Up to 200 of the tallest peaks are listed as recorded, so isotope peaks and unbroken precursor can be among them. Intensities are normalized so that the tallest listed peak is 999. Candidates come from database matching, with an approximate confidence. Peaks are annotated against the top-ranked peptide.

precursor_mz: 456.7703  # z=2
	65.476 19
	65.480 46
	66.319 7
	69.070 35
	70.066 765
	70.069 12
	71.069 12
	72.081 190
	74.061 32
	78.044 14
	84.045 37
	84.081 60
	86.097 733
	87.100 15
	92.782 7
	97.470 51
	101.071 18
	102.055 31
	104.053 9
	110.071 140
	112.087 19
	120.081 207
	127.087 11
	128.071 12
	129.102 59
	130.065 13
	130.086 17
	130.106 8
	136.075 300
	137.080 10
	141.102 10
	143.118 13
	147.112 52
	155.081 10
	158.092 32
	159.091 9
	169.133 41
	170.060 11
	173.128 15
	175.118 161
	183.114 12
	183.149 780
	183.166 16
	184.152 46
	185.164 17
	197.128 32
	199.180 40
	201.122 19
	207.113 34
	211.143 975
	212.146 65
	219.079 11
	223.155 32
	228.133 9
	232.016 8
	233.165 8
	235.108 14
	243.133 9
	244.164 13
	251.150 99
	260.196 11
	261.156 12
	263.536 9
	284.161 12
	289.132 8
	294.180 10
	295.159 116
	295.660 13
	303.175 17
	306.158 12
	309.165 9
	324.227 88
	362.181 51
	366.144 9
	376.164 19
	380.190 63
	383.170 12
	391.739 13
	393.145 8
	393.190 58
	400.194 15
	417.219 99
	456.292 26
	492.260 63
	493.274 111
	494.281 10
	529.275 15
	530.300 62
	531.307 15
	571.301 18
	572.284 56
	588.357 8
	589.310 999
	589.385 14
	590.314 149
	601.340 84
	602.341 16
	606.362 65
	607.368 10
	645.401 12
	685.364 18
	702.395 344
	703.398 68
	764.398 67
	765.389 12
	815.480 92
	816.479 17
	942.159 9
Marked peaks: 175.12 y1, 306.16 y2, 393.19 y3, 492.26 y4, 589.31 y5, 295.16 y5 2+, 702.40 y6, 815.48 y7, 211.14 b2, 324.23 b3, 158.09 y1-NH3, 289.13 y2-NH3, 376.16 y3-NH3, 571.30 y5-H2O, 572.28 y5-NH3, 685.36 y6-NH3, 183.15 a2, 169.13 int(PV-CO), 197.13 int(PV), 219.08 int(SM), 284.16 int(PVS), 70.07 P immonium, 72.08 V immonium, 86.10 L/I immonium, 104.05 M immonium, 112.09 R-NH3 immonium, 71.07 P immonium iso1, 87.10 L/I immonium iso1, 184.15 a2 iso1, 212.15 b2 iso1, 295.66 y5 2+ iso1, 590.31 y5 iso1, 703.40 y6 iso1, 816.48 y7 iso1
Putative IDs: {"PLLPVSMR": "99%"}
Modified residues: none | Molecular formula: C41H73N11O10S | Explained intensity: 71% | Bond coverage: 7 of 7 | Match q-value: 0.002 | Source protein: Mitofusin-2 (Mfn2, Q80U63) | Organism: Mus musculus | Precursor neutral mass: 911.526 Da

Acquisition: Sample: Mus musculus. Experimental condition: genotype: wild type. The enzyme used for digestion was trypsin. Instrument = Q Exactive Plus; fragmentation = HCD.